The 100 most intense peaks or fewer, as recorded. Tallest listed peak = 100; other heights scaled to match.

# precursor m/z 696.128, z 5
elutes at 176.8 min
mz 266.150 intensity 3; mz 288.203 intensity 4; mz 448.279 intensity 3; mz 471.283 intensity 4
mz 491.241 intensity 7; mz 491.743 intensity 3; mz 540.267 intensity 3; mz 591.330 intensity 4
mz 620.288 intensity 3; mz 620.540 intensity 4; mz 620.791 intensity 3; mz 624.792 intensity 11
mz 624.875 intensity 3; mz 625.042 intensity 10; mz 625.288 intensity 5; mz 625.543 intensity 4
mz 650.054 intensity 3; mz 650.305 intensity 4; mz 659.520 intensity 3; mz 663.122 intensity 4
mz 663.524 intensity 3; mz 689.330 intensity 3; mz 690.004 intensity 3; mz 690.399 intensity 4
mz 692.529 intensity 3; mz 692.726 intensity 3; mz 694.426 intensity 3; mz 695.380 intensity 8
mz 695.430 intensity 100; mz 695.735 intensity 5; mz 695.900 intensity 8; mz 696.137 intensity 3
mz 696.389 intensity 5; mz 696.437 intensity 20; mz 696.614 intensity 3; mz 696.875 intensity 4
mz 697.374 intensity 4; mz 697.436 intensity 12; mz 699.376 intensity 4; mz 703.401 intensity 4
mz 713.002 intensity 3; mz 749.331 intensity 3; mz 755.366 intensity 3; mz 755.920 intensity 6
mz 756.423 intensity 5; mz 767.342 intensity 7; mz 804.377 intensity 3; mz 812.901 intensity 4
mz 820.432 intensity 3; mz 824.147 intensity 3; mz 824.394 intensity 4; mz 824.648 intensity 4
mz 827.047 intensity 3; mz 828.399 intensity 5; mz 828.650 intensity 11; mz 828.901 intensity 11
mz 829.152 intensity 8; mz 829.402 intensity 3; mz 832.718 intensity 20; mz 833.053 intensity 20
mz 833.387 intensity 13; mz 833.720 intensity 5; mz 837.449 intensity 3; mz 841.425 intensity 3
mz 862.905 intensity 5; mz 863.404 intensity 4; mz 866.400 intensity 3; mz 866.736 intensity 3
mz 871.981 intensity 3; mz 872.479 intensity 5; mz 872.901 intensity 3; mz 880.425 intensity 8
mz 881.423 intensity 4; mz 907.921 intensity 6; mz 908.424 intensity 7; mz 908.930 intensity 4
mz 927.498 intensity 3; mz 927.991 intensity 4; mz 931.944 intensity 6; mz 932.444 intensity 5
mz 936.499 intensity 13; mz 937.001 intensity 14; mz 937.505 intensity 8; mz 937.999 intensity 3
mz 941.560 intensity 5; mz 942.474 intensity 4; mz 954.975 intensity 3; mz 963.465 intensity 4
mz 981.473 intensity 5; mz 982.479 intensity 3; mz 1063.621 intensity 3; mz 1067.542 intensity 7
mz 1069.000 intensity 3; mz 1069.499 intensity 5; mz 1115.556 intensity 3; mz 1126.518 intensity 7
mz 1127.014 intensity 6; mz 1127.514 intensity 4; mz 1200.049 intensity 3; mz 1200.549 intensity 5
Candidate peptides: {"SQHAAQSGLTPFDC[Nethylmaleimide]ALSQWHAYSTIHETHK": "99%"}
PTMs: N-ethylmaleimide on C14; Explained intensity: 27%; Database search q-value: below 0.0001; Protein match: Protein unc-13 homolog 4B (stac, Q9VBY8); Observed mass: 3475.604 Da
Peak labels: y9 1115.556, y12(2+) 755.366, y14(2+) 862.905, y16(2+) 954.975, y17(2+) 1069.000, y17(3+) 713.002, y18(2+) 1126.518, y19(2+) 1200.049, y20(3+) 832.718, y21(3+) 866.400, b8 767.342, b9 880.425, b10 981.473, b10(2+) 491.241, b8-18 749.331, b10-18 963.465, precursor-18(5+) 692.529, precursor-17(5+) 692.726, b10(2+) M+1 491.743, y20(3+) M+1 833.053, y20(3+) M+2 833.387, y20(3+) M+3 833.720, y14(2+) M+1 863.404, y21(3+) M+1 866.736, b9 M+1 881.423, b10 M+1 982.479, y17(2+) M+1 1069.499, y18(2+) M+1 1127.014, y18(2+) M+2 1127.514, y19(2+) M+1 1200.549

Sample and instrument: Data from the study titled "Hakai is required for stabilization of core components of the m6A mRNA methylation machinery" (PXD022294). The biological material was derived from Drosophila melanogaster. The sample: strain: S2R+; material: cells; genotype: control knockdown (lacZ dsRNA). Protease: trypsin. How were the spectra acquired? On Q Exactive Plus, using HCD.